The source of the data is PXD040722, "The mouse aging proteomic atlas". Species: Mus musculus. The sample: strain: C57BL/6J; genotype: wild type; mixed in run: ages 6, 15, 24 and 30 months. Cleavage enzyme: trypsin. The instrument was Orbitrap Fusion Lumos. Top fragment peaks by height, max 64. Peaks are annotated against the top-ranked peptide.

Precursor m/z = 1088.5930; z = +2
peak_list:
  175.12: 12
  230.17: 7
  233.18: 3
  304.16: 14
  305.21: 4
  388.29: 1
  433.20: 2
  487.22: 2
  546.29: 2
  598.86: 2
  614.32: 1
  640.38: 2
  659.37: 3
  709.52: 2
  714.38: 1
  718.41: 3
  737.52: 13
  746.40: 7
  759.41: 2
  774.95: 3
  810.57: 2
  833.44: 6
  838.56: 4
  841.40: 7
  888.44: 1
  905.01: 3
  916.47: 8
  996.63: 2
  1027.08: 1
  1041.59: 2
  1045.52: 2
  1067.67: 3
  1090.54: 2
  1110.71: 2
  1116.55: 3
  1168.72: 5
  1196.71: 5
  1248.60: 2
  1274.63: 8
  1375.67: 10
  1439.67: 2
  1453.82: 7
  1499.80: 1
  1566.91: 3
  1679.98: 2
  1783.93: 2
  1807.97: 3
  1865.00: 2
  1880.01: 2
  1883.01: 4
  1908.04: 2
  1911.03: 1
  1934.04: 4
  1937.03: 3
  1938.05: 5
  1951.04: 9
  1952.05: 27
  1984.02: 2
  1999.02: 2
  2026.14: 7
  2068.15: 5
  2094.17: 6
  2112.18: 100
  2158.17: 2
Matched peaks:
ion	m/z
y1 +R	175.12
y2 +E	304.16
y3 +E	433.20
y4 +L	546.29
y5 +I	659.37
y6 +S	746.40
y7 +S	833.44
y13	1439.67
b1 +[+304.2071]-K[+304.2071]	737.52
b2 +T	838.56
b4 +GT	996.63
b5 +A	1067.67
b6 +E	1196.71
b9^2 +M[+15.9949]SS	759.41
y8-64	916.47
y9-64	1045.52
y10-64	1116.55
y12-64	1274.63
y13-64	1375.67
b9-64	1453.82
b9-18	1499.80
b10-64	1566.91
b11-64	1679.98
a1	709.52
a2	810.57
a6	1168.72
intact tag	305.21
Possible identities:
#1 [+304.2071]-K[+304.2071]TGTAEM[+15.9949]SSILEER, probability 99%
Mods: a TMTpro tag on the N-terminus, a TMTpro tag on K1 and oxidation on M7 | Formula: C79[13C]14H160N20[15N]4O32S | Calculated monoisotopic mass: 2175.1702 Da | Share of listed intensity explained: 37% | Termini: one end was not made by the enzyme | Residues the ladder does not order: G3-T4